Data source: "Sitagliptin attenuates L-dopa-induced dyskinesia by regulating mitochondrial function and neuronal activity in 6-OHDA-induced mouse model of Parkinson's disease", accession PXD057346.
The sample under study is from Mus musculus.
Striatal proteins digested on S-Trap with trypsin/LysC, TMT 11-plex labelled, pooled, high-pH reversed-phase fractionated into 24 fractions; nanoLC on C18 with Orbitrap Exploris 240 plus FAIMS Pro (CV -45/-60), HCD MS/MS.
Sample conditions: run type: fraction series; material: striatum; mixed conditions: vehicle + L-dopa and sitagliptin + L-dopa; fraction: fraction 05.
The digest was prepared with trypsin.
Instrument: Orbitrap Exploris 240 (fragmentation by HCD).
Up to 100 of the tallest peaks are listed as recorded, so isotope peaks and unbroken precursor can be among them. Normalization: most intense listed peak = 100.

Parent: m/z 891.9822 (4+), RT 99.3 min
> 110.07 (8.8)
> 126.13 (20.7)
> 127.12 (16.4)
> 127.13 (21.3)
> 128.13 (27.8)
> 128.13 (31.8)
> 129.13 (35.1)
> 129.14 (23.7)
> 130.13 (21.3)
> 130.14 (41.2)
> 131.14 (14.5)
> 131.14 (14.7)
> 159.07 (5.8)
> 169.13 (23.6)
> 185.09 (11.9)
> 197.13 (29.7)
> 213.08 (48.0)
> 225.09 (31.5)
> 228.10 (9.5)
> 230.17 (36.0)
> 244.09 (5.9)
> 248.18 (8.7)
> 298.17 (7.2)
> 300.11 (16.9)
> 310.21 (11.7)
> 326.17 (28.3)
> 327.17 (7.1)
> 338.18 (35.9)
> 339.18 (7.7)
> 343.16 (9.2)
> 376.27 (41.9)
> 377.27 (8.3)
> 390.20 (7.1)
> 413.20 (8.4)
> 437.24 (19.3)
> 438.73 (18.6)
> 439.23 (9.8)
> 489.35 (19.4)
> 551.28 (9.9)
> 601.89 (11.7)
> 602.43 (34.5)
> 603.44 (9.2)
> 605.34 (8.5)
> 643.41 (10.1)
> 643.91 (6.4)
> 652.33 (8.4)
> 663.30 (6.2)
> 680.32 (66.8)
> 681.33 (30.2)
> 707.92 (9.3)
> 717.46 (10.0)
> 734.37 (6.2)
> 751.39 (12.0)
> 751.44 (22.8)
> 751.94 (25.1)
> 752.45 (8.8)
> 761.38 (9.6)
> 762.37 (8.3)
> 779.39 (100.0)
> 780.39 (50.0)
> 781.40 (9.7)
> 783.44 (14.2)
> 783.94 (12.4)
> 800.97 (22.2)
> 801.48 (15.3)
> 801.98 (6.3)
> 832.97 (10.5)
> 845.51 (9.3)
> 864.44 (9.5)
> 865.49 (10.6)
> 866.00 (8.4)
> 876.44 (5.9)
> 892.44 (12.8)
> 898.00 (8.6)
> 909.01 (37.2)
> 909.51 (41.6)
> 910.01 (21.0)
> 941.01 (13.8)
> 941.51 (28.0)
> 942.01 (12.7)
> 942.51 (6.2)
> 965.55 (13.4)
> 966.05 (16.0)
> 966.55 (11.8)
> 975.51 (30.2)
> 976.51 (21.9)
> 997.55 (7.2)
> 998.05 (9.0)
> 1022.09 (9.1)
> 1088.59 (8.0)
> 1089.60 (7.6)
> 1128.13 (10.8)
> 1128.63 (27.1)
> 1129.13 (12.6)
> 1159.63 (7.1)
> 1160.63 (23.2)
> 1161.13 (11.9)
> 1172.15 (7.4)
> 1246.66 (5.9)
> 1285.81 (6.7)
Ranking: {"SHLVNEVPVLASPDLLSEVSEM(+15.99)K(+229.16)QDLIK(+229.16)": "99%"}
Modified residues: oxidation on M22, a TMT 6/10/11-plex tag on K23 and a TMT 6/10/11-plex tag on K28
Calculated monoisotopic mass: 3563.9526 Da
Share of listed intensity explained: 88%
Protein's organism: Mus musculus
Observed mass: 3563.900 Da
Order not shown by the fragments: S1-H2, P13-L15, S17-E18, S20-M22
Peak labels: 110.07 imm H, 126.13 reporter, 127.12 reporter, 127.13 reporter, 128.13 reporter, 128.13 reporter, 129.13 reporter, 129.14 reporter, 130.13 reporter, 130.14 reporter, 131.14 reporter, 131.14 reporter, 159.07 AS internal, 169.13 VP-CO internal, 185.09 SP internal, 197.13 VP internal, 213.08 PD internal, 225.09 b2+, 230.17 whole tag, 244.09 NE internal, 300.11 SPD internal, 310.21 PVL internal, 326.17 EVP internal, 327.17 EVP internal M+1, 338.18 b3+, 339.18 b3+ M+1, 343.16 VNE internal, 376.27 y1+, 377.27 y1+ M+1, 390.20 b7++, 413.20 SPDL internal, 437.24 b4+, 438.73 b8++, 439.23 b8++ M+1, 489.35 y2+, 551.28 b5+, 601.89 y6++, 602.43 y3+, 603.44 y3+ M+1, 652.33 a6+, 663.30 b6-NH3+, 680.32 b6+, 681.33 b6+ M+1, 717.46 y4+, 751.39 a7+, 751.44 y9-CH4SO++, 751.94 y9-CH4SO++ M+1, 752.45 y9-CH4SO++ M+2, 761.38 b7-H2O+, 762.37 b7-NH3+, 779.39 b7+, 780.39 b7+ M+1, 781.40 b7+ M+2, 783.44 y9++, 783.94 y9++ M+1, 800.97 y10-CH4SO++, 801.48 y10-CH4SO++ M+1, 801.98 y10-CH4SO++ M+2, 832.97 y10++, 845.51 y5+, 876.44 b8+, 909.01 y12-CH4SO++, 909.51 y12-CH4SO++ M+1, 910.01 y12-CH4SO++ M+2, 941.01 y12++, 941.51 y12++ M+1, 942.01 y12++ M+2, 942.51 y12++ M+3, 965.55 y13-CH4SO++, 966.05 y13-CH4SO++ M+1, 966.55 y13-CH4SO++ M+2, 975.51 b9+, 976.51 b9+ M+1, 997.55 y13++, 998.05 y13++ M+1, 1088.59 b10+, 1089.60 b10+ M+1, 1159.63 b11+, 1246.66 b12+, 1285.81 y7-CH4SO+